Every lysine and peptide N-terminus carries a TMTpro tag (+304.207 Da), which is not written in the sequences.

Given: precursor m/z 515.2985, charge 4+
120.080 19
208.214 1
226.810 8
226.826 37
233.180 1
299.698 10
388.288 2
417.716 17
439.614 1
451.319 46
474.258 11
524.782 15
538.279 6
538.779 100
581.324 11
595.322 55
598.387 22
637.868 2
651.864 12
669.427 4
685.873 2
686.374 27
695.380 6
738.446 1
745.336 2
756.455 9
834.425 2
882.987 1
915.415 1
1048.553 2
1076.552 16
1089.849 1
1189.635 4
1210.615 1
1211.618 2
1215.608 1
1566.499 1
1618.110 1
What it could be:
  REEDLEIISAFK: 99%
Chemical formula: C80[13C]14H154N18[15N]4O28; Theoretical neutral mass: 2057.1654 Da; Mass error: -0.2 ppm; Matched intensity: 79%; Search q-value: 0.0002; Protein match: GTPase Der (engA, Q6MLR3); Precursor neutral mass: 2057.165 Da; Residues whose order the peaks leave open: R1-D4
Marked peaks: immonium F 120.080, y2^2+ 299.698, b4^2+ 417.716, y1 451.319, b5^2+ 474.258, b6^2+ 538.779, b7^2+ 595.322, y2 598.387, b8^2+ 651.864, y3 669.427, b9-H2O^2+ 686.374, b9^2+ 695.380, y4-H2O 738.446, y4 756.455, b4 834.425, a6 1048.553, b6 1076.552, b7 1189.635

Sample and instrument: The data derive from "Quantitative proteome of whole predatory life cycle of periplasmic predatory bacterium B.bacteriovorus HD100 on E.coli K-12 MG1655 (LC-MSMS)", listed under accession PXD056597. The origin of the sample is Bdellovibrio bacteriovorus HD100. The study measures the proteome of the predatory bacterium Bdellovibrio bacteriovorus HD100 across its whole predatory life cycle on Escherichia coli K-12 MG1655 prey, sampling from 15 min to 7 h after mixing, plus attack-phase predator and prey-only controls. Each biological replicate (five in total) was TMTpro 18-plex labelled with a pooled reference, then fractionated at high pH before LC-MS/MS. Sample details: strain: HD100 and K-12 MG1655; material: cell pellet; genotype: wild type; medium: Ca/HEPES buffer. Proteins were subjected to digestion with trypsin. Instrument of acquisition: Orbitrap Fusion Lumos.